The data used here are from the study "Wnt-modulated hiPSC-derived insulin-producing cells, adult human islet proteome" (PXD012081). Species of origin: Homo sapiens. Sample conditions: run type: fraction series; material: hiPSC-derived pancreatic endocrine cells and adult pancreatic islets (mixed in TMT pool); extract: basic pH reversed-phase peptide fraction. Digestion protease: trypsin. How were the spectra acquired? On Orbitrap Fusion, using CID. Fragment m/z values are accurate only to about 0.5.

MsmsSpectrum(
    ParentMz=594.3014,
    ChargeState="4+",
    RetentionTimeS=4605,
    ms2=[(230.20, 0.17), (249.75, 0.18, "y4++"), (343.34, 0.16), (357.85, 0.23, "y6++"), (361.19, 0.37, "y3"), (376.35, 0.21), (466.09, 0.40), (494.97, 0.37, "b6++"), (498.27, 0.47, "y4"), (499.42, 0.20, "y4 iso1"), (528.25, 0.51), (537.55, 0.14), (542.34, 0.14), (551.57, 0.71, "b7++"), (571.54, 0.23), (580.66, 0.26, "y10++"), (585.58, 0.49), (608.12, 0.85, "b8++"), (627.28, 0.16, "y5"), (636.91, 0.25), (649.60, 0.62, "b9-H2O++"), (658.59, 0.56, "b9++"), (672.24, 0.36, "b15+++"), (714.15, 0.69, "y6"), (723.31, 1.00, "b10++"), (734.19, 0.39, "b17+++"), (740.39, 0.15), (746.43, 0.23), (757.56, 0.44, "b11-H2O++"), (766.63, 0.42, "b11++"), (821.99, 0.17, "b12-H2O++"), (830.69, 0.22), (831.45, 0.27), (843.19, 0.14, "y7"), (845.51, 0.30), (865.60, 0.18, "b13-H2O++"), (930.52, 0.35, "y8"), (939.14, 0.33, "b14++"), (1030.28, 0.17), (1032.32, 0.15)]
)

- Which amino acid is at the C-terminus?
  Residue: arginine (R).

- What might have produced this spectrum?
  [TMT6plex]-RPEFQTLLTESESEHGER
How sure: 99%